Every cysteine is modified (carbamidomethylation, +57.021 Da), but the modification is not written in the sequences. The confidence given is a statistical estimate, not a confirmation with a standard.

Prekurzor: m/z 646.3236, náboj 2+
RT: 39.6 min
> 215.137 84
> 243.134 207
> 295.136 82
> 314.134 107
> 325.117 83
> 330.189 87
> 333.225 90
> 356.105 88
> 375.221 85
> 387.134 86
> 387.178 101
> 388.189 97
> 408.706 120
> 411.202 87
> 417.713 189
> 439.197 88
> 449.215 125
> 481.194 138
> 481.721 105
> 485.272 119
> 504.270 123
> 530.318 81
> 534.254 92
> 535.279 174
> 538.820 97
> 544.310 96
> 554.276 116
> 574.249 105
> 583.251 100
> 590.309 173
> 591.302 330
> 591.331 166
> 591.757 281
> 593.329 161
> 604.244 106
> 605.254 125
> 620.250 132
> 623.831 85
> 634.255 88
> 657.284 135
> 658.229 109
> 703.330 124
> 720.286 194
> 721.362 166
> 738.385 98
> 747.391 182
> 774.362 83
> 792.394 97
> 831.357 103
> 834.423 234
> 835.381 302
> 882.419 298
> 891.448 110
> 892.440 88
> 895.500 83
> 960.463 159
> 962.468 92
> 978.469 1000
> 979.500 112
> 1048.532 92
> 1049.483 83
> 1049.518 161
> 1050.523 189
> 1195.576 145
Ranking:
#1 LEASGSGVSVEEK (99%)
Elemental formula: C53H90N14O23
Theoretical neutral mass: 1290.6303 Da
Precursor mass error: +1.8 ppm
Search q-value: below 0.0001
Source protein: SAGA complex/transcription factor TFIID complex subunit Taf5 (taf5, O13282)
Species: Schizosaccharomyces pombe
Neutral mass: 1290.633 Da
Fragment matches:
> 215.137 84 "a2"
> 243.134 207 "b2"
> 295.136 82 "none"
> 314.134 107 "none"
> 325.117 83 "none"
> 330.189 87 "none"
> 333.225 90 "none"
> 356.105 88 "none"
> 375.221 85 "none"
> 387.134 86 "none"
> 387.178 101 "none"
> 388.189 97 "none"
> 408.706 120 "y8-H2O++"
> 411.202 87 "none"
> 417.713 189 "y8++"
> 439.197 88 "none"
> 449.215 125 "none"
> 481.194 138 "none"
> 481.721 105 "none"
> 485.272 119 "none"
> 504.270 123 "y4"
> 530.318 81 "none"
> 534.254 92 "none"
> 535.279 174 "none"
> 538.820 97 "none"
> 544.310 96 "none"
> 554.276 116 "none"
> 574.249 105 "none"
> 583.251 100 "none"
> 590.309 173 "none"
> 591.302 330 "y5"
> 591.331 166 "none"
> 591.757 281 "none"
> 593.329 161 "none"
> 604.244 106 "none"
> 605.254 125 "none"
> 620.250 132 "none"
> 623.831 85 "none"
> 634.255 88 "none"
> 657.284 135 "none"
> 658.229 109 "none"
> 703.330 124 "none"
> 720.286 194 "none"
> 721.362 166 "none"
> 738.385 98 "none"
> 747.391 182 "y7"
> 774.362 83 "none"
> 792.394 97 "none"
> 831.357 103 "none"
> 834.423 234 "y8"
> 835.381 302 "none"
> 882.419 298 "none"
> 891.448 110 "y9"
> 892.440 88 "none"
> 895.500 83 "none"
> 960.463 159 "y10-H2O"
> 962.468 92 "none"
> 978.469 1000 "y10"
> 979.500 112 "none"
> 1048.532 92 "none"
> 1049.483 83 "none"
> 1049.518 161 "y11"
> 1050.523 189 "y11 iso1"
> 1195.576 145 "none"

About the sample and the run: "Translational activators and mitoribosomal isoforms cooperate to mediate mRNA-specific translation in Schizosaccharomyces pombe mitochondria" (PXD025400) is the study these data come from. Material from Schizosaccharomyces pombe 927 was analysed. Sample details: material: mitochondria; extract: anti-cMyc immunoprecipitate. Peptides were produced with trypsin as the protease. Acquisition was done on timsTOF Pro.